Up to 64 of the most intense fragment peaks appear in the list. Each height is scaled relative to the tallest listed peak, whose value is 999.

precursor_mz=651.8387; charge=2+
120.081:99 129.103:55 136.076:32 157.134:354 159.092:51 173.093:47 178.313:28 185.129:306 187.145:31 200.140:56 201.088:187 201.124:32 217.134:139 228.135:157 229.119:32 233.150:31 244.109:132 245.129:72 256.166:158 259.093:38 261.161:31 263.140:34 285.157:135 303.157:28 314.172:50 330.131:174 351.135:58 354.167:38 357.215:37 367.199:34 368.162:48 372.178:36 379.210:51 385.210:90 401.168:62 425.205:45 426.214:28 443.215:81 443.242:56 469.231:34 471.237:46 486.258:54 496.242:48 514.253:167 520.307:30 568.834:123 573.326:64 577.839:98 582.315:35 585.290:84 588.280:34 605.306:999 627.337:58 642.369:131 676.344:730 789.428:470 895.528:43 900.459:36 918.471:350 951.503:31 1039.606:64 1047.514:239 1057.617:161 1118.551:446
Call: AIAEELAPERGF
Confidence: 99%
Chemical formula: C58H91N15O19; Error: +1.0 ppm; Cleavages seen: 7 of 11; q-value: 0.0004; Neutral mass: 1301.663 Da; Stretches of unproven order: A1-I2, P8-E9, R10-F12
Peak annotations: 379.210 = y_3, 605.306 = y_5, 676.344 = y_6, 789.428 = y_7, 918.471 = y_8, 1047.514 = y_9, 1118.551 = y_10, 185.129 = b_2, 256.166 = b_3, 385.210 = b_4, 514.253 = b_5, 627.337 = b_6, 588.280 = y_5-NH3, 900.459 = y_8-H2O, 367.199 = b_4-H2O, 496.242 = b_5-H2O, 157.134 = a_2, 357.215 = a_4, 486.258 = a_5, 173.093 = int. AE-CO, 201.088 = int. AE, 259.093 = int. EE, 314.172 = int. IAE, 330.131 = int. AEE, 354.167 = int. EEL-H2O, 372.178 = int. EEL, 443.215 = int. IAEE, 120.081 = immonium F

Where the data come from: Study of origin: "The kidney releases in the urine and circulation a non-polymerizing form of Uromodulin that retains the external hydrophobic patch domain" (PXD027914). The material is from Homo sapiens. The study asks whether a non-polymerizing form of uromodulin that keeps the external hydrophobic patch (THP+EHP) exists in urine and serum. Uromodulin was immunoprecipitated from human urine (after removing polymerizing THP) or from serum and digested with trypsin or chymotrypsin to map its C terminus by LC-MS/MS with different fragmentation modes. Sample conditions: method: Orbitrap Fusion Lumos, chymotrypsin digest, EThcD. The enzyme used for digestion was chymotrypsin. Precursors were fragmented using HCD.